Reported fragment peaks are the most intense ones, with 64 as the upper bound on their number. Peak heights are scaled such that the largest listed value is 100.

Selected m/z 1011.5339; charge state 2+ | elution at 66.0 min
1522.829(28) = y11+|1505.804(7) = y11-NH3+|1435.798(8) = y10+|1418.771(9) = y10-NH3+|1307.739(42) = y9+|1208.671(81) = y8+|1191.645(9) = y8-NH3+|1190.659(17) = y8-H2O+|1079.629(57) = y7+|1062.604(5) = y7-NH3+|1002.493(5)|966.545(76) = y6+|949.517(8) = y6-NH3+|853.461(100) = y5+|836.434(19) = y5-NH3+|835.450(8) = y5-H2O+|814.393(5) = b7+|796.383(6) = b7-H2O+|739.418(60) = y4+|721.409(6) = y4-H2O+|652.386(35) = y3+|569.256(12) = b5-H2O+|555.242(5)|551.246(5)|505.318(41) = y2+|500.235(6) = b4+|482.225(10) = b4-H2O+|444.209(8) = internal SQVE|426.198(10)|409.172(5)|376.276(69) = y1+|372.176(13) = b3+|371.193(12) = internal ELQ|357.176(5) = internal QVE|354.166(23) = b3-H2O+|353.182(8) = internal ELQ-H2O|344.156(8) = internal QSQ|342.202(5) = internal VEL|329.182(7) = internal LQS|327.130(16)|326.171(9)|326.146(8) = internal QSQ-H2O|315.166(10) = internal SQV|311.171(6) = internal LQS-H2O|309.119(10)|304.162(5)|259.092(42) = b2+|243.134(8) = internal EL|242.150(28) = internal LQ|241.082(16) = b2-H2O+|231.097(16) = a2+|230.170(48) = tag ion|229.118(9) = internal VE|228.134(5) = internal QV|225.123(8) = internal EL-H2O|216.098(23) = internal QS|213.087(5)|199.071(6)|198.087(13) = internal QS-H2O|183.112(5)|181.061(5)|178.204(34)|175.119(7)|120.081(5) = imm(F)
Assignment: EELQSQVELLNSFEK[TMT6plex]
Est. probability: 99%
Mods: a TMT 6/10/11-plex tag on K15
Theoretical neutral mass: 2021.0520 Da
Mass error: +0.6 ppm
Explained intensity: 89%
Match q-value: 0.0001
Precursor neutral mass: 2021.053 Da

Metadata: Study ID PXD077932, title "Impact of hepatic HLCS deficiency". The analysed material came from Mus musculus. Experimental condition: run type: fraction series; material: liver; genotype: Hlcs floxed; time: 24 h fasted; tmt mix: eGFP-injected control and iCre-injected Hlcs liver knockout; fraction: 18. Digestion of the proteins employed trypsin. The spectra come from Orbitrap Fusion Lumos, and fragmentation was by HCD.